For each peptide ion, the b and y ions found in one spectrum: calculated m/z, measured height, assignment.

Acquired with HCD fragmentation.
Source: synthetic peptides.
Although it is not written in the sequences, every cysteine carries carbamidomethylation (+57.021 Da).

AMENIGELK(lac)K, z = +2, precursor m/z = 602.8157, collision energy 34
147.113 22 y1
203.085 39 b2
332.127 9 b3
347.229 36 y2
446.170 11 b4
460.313 26 y3
559.254 5 b5
589.356 7 y4
646.377 100 y5
759.461 24 y6
873.504 28 y7
1002.547 36 y8

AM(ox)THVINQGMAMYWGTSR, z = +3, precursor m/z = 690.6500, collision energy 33
175.119 43 y1
262.151 10 y2
363.199 8 y3
392.195 5 b7^2
420.220 67 y4
456.224 12 b8^2
457.186 13 b4
484.735 52 b9^2
550.255 9 b10^2
556.255 23 b5
606.299 100 y5
669.339 28 b6
769.363 94 y6
783.382 21 b7
900.403 89 y7
911.440 7 b8
968.462 59 b9
971.440 96 y8
1099.502 12 b10
1102.481 15 y9
1159.502 16 y10
1170.539 17 b11
1301.580 9 b12

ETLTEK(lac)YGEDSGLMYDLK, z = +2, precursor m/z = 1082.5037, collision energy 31
147.113 94 y1
231.098 67 b2
260.197 28 y2
375.224 26 y3
521.250 10 y9^2
538.287 49 y4
562.261 14 b9^2
574.272 5 b5
669.328 40 y5
695.813 4 y12^2
748.344 5 b13^2
774.388 18 b6
782.412 10 y6
795.871 10 y13^2
839.433 14 y7
860.393 3 y14^2
895.395 4 b15^2
926.465 55 y8
937.451 6 b7
1009.451 8 b17^2
1041.492 29 y9
1123.515 58 b9
1170.535 10 y10
1227.556 68 y11
1238.542 3 b10
1382.596 7 b12
1390.620 100 y12
1590.736 25 y13
1626.720 2 b14
1820.826 24 y15

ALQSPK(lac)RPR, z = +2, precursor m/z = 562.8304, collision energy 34
175.119 59 y1
185.128 79 b2
272.172 95 y2
313.187 57 b3
363.224 46 y5^2
406.741 55 y6^2
470.770 100 y7^2
527.312 56 y8^2
725.442 60 y5
812.474 63 y6
853.489 61 b7
940.532 23 y7

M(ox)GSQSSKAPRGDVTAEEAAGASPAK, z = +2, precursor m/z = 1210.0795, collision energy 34
147.113 21 y1
218.150 15 y2
315.203 100 y3
402.235 10 y4
849.426 20 y18^2
930.453 19 y10
1046.505 7 b10
1101.508 9 b23^2
1102.537 29 y12
1103.526 56 b11
1136.562 17 y24^2
1201.606 9 y13

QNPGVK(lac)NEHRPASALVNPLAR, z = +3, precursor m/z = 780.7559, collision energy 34
175.119 15 y1
243.109 15 b2
456.293 6 y4
554.827 2 y11^2
570.336 5 y5
632.878 12 y12^2
669.404 5 y6
701.407 25 y13^2
765.929 8 y14^2
782.488 4 y7
822.950 29 y15^2
853.525 3 y8
923.008 41 y16^2
940.557 3 y9
972.542 18 y17^2
991.514 2 b18^2
1001.053 30 y18^2
1049.579 100 y19^2
1108.647 24 y11

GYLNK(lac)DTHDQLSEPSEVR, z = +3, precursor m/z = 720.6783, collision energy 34
175.119 100 y1
221.092 38 b2
274.187 22 y2
334.176 11 b3
490.262 16 y4
587.315 62 y5
699.336 16 y12^2
803.389 28 y7
913.929 21 y15^2
916.473 14 y8
970.471 27 y16^2
1044.532 23 y9
1159.559 29 y10

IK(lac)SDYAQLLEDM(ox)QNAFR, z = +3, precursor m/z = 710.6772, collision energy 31
175.119 100 y1
201.123 33 b3^2
314.207 19 b2
322.187 15 y2
375.687 20 b6^2
393.224 25 y3
401.239 8 b3
439.716 4 b7^2
496.258 15 b8^2
507.267 15 y4
516.266 9 b4
617.322 9 b10^2
635.326 6 y5
679.330 31 b5
690.832 1 y11^2
748.353 5 b12^2
750.367 23 b6
782.361 6 y6
807.883 3 y13^2
865.396 2 y14^2
878.425 25 b7
897.388 16 y7
991.509 13 b8
1026.431 18 y8
1139.515 6 y9
1252.599 2 y10
1380.658 1 y11

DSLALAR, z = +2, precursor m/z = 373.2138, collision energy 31
175.119 23 y1
203.066 17 b2
215.642 1 y4^2
246.156 13 y2
272.184 5 y5^2
315.700 1 y6^2
316.150 11 b3
359.240 41 y3
387.187 3 b4
430.277 100 y4
500.271 1 b5
543.361 42 y5
571.309 1 b6
630.393 2 y6

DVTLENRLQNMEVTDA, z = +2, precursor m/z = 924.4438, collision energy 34
205.082 30 y2
215.103 36 b2
306.130 29 y3
316.150 37 b3
405.198 4 y4
429.234 8 b4
535.285 4 b9^2
558.277 5 b5
592.307 10 b10^2
657.827 9 b11^2
722.348 5 b12^2
828.421 36 b7
941.505 25 b8
1069.564 58 b9
1183.607 53 b10
1290.611 12 y11
1314.647 23 b11
1419.653 10 y12
1443.690 100 b12
1542.758 21 b13

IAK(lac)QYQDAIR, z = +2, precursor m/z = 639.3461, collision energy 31
175.119 37 y1
185.128 26 b2
288.203 12 y2
359.240 30 y3
383.198 4 y6^2
385.245 49 b3
447.227 1 y7^2
474.267 21 y4
513.303 6 b4
547.285 30 y8^2
552.290 4 b9^2
582.804 3 y9^2
602.326 35 y5
676.366 1 b5
765.389 100 y6
804.425 1 b6
893.448 100 y7
919.452 2 b7
990.489 1 b8
1093.564 50 y8
1103.573 1 b9
1164.601 33 y9

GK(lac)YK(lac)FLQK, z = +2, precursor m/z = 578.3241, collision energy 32
147.113 66 y1
258.145 100 b2
268.166 1 y4^2
275.171 19 y2
388.255 17 y3
421.208 5 b3
441.242 6 b6^2
449.755 9 y6^2
535.324 36 y4
549.813 6 y7^2
621.324 12 b4
735.440 22 y5
768.393 9 b5
881.477 10 b6
898.503 88 y6

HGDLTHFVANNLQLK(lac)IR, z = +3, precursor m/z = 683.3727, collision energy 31
175.119 40 y1
195.088 11 b2
212.103 3 b4^2
288.203 16 y2
310.115 5 b3
331.156 100 b6^2
404.690 57 b7^2
423.199 4 b4
454.225 21 b8^2
488.319 23 y3
489.743 18 b9^2
524.246 15 b5
546.765 5 b10^2
571.338 7 y9^2
601.403 9 y4
603.786 24 b11^2
661.305 23 b6
729.462 32 y5
762.936 2 y12^2
808.374 8 b7
813.460 1 y13^2
842.546 17 y6
907.442 8 b8
956.589 6 y7
978.479 9 b9
1070.632 20 y8
1141.669 48 y9
1240.737 3 y10
1387.806 10 y11

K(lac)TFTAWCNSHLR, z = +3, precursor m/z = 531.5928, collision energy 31
175.119 62 y1
213.135 5 y3^2
256.651 11 y4^2
288.203 46 y2
302.171 99 b2
313.672 4 y5^2
404.205 8 b6^2
425.262 35 y3
449.239 21 b3
484.221 1 b7^2
512.294 43 y4
550.287 11 b4
584.758 4 b9^2
621.324 15 b5
626.337 100 y5
696.828 1 y11^2
807.404 4 b6